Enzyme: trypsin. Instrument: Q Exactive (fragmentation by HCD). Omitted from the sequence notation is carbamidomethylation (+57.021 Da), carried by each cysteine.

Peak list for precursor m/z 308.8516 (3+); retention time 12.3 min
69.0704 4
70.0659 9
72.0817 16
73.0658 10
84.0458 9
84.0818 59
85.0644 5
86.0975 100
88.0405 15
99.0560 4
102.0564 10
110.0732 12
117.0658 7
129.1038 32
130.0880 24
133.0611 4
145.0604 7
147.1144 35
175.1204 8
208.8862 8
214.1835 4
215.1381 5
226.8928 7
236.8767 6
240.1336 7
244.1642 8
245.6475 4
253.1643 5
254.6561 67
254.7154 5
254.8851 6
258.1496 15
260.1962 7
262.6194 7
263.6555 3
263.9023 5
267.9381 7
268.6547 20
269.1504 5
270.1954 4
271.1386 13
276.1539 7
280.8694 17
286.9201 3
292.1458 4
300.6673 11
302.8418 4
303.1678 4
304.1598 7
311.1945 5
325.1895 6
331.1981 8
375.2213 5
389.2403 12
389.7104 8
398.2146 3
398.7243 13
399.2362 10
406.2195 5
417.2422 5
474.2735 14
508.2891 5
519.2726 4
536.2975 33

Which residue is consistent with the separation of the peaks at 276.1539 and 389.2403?
Between the peaks lies a gap of 113.0864, matching leucine or isoleucine (L/I), for which the residue mass is 113.0841.

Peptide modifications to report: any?
None to report.

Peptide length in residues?
7 residues.

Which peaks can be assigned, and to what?
147.1144 = y1 +K | 276.1539 = y2 +E | 389.2403 = y3 +L | 263.6555 = y4++ +H | 406.2195 = y6++ +RE | 270.1954 = b2 +IR | 399.2362 = b3 +E | 536.2975 = b4 +H | 268.6547 = b4++ | 325.1895 = b5++ +L | 389.7104 = b6++ +E | 129.1038 = y1-H2O | 130.0880 = y1-NH3 | 258.1496 = y2-H2O | 508.2891 = y4-H2O | 253.1643 = b2-NH3 | 519.2726 = b4-NH3 | 302.8418 = prec-H2O+++ | 303.1678 = prec-NH3+++ | 84.0458 = immonium E-H2O | 84.0818 = immonium K-NH3 | 86.0975 = immonium L/I | 102.0564 = immonium E | 110.0732 = immonium H

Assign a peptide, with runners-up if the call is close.
IREHLEK (fairly high)

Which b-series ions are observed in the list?
b2, b3, b4, b5 and b6.

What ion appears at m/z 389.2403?
m/z 389.2403 represents y3, namely the last 3 residues (LEK), charge 1+.

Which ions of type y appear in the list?
y1, y2, y3, y4 and y6.

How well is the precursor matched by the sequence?
The m/z should be 308.8469 in theory, so the error is +15.2 ppm.